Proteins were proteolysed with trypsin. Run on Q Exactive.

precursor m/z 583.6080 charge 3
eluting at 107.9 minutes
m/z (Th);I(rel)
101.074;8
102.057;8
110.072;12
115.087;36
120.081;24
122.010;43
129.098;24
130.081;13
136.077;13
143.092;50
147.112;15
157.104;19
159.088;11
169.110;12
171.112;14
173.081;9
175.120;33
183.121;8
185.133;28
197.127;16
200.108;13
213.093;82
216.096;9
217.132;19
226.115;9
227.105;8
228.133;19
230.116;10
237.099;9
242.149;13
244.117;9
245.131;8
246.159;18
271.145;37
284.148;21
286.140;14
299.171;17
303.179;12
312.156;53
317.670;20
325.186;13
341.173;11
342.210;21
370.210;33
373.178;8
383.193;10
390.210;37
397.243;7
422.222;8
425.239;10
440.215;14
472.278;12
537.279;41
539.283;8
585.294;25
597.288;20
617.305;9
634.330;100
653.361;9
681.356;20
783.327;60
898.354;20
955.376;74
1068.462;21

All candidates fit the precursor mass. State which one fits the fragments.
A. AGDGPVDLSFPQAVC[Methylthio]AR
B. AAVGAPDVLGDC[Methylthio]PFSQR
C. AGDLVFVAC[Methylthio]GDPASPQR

B
Ion matches (b and y): 2 for A, 14 for B and 2 for C.

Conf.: 99%
Fragment ions: [(634.330, "y5"), (955.376, "y8"), (783.327, "y6"), (312.156, "int(PDV)"), (537.279, "y4"), (390.210, "y3"), (115.087, "a2"), (370.210, "b5"), (175.120, "y1"), (120.081, "F immonium"), (1068.462, "y9"), (898.354, "y7"), (597.288, "int(PDVLGD)"), (317.670, "y5++"), (681.356, "b8"), (217.132, "int(PF-CO)"), (228.133, "int(AVG)"), (299.171, "b4"), (171.112, "int(AV)"), (286.140, "int(LGD)"), (242.149, "b3"), (325.186, "int(VGAP)"), (303.179, "y2"), (383.193, "int(APDV)"), (425.239, "int(PDVL)"), (216.096, "int(SQ)"), (617.305, "y5-NH3"), (653.361, "a8"), (245.131, "int(PF)")]